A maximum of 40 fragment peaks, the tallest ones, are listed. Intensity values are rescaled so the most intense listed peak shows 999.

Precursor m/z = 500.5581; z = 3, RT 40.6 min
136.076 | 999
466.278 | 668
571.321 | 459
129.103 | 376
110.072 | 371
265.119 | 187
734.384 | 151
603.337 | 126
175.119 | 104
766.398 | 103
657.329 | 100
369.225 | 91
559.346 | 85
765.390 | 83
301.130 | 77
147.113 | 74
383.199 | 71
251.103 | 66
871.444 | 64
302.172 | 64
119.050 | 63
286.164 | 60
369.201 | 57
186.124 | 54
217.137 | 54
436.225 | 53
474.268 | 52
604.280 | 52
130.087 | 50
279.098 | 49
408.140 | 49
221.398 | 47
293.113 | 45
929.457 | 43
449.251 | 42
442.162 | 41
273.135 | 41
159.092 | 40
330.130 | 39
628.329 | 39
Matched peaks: 175.119 y1, 369.225 y3, 466.278 y4, 603.337 y5, 302.172 y5(2+), 766.398 y6, 929.457 y7, 604.280 y9(2+), 293.113 b2, 408.140 b3, 449.251 y4-NH3, 265.119 a2, 251.103 int(DY-CO), 273.135 int(YH-CO), 279.098 int(DY), 301.130 int(YH), 442.162 int(DYY), 110.072 imm H, 136.076 imm Y
Peptide: YEDYYYHPPPR (confident)
Modified residues: none
Chemical formula: C72H90N16O20
Theoretical neutral mass: 1498.6517 Da
Intensity explained: 61%
Cleavages seen: 8 of 10
Taxon: Homo sapiens
Measured neutral mass: 1498.652 Da

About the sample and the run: Taxon: Homo sapiens. Conditions of this sample: material: bladder tissue; method: LC-MS/MS, Q Exactive HF. Fragmentation technique: HCD.